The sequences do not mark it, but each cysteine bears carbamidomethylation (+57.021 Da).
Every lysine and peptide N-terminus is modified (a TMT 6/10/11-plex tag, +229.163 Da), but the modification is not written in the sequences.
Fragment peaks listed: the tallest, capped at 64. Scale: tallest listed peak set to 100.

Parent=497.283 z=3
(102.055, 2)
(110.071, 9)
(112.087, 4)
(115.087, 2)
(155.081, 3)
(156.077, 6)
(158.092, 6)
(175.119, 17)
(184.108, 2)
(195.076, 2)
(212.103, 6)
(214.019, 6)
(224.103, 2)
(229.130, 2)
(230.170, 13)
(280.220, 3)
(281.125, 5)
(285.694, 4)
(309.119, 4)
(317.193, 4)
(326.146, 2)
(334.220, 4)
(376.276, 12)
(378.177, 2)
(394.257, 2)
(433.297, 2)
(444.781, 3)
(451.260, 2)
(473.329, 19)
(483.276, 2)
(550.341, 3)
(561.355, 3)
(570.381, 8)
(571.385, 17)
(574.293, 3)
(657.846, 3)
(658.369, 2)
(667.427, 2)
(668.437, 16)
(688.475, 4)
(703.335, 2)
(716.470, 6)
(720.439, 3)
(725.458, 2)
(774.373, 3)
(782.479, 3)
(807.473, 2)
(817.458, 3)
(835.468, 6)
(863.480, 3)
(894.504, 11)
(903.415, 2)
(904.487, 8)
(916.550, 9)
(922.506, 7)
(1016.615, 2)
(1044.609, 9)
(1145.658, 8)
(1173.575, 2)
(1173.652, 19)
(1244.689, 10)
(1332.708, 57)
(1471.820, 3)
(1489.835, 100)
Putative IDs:
1. KEAEQEAAR | secure
Modifications: only the fixed ones
Formula: C57[13C]8H110N16[15N]2O21
Explained intensity: 47%
Backbone bonds with an ion: 8 of 8
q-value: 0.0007
Taxon: Homo sapiens
Labelled peaks: 1489.835 is prec+ | 1173.652 is b6+ | 175.119 is y1+ | 230.170 is whole tag | 1244.689 is b7+ | 916.550 is b4+ | 1044.609 is b5+ | 1145.658 is a6+ | 716.470 is b2+ | 158.092 is y1-NH3+ | 317.193 is y3+ | 688.475 is a2+ | 112.087 is Imm-R-NH3 | 774.373 is y7+ | 574.293 is y5+ | 1016.615 is a5+ | 102.055 is Imm-E | 394.257 is b3++ | 903.415 is y8+ | 229.130 is y2-NH3+ | 703.335 is y6+ | 658.369 is b8++

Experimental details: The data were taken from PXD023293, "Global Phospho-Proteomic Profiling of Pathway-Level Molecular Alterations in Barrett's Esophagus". Organism: Homo sapiens. Experimental condition: material: esophageal biopsy; multiplexed: Barrett's esophagus, paired adjacent normal and non-Barrett's control biopsies. Enzymatic digestion was performed using trypsin. Data acquired on Q Exactive HF-X. Fragment peaks have been charge-reduced to 1+ wherever their charge could be determined.